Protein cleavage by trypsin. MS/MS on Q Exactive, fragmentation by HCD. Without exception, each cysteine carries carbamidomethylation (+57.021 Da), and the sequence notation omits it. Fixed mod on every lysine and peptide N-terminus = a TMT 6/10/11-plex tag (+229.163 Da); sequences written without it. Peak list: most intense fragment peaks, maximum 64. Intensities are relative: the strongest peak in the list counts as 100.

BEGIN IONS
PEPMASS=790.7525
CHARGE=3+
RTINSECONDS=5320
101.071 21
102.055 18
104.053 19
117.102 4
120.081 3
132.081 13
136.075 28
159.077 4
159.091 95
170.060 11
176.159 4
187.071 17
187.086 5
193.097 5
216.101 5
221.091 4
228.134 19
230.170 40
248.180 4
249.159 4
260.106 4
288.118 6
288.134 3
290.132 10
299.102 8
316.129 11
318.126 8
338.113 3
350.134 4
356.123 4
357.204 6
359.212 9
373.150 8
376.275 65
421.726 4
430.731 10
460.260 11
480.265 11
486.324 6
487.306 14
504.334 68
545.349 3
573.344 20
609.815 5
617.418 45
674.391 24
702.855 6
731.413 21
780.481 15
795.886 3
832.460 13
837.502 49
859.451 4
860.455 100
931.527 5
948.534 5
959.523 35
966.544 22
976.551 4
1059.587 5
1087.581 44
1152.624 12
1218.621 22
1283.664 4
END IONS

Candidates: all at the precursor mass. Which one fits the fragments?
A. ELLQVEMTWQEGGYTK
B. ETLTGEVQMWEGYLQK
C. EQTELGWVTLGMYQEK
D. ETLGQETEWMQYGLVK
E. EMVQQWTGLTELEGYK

ETLTGEVQMWEGYLQK, listed as B. Matched b and y ion counts: 2 for A, 17 for B, 2 for C, 4 for D and 2 for E.

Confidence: 99%
Matched peaks:
376.28 y1
504.33 y2
617.42 y3
780.48 y4
837.50 y5
966.54 y6
1152.62 y7
1283.66 y8
359.21 b1
460.26 b2
573.34 b3
674.39 b4
731.41 b5
860.46 b6
959.52 b7
1087.58 b8
1218.62 b9
486.32 y2-H2O
487.31 y2-NH3
948.53 y6-H2O
545.35 a3
832.46 a6
931.53 a7
1059.59 a8
159.08 int(TG)
187.07 int(GE)
193.10 int(GY-CO)
221.09 int(GY)
228.13 int(VQ)
260.11 int(QM)
288.12 int(TGE)
288.13 int(WE-CO)
290.13 int(MW-CO)
316.13 int(WE)
318.13 int(MW)
350.13 int(EGY)
373.15 int(WEG)
101.07 immonium Q
102.06 immonium E
104.05 immonium M
136.08 immonium Y
159.09 immonium W
230.17 intact tag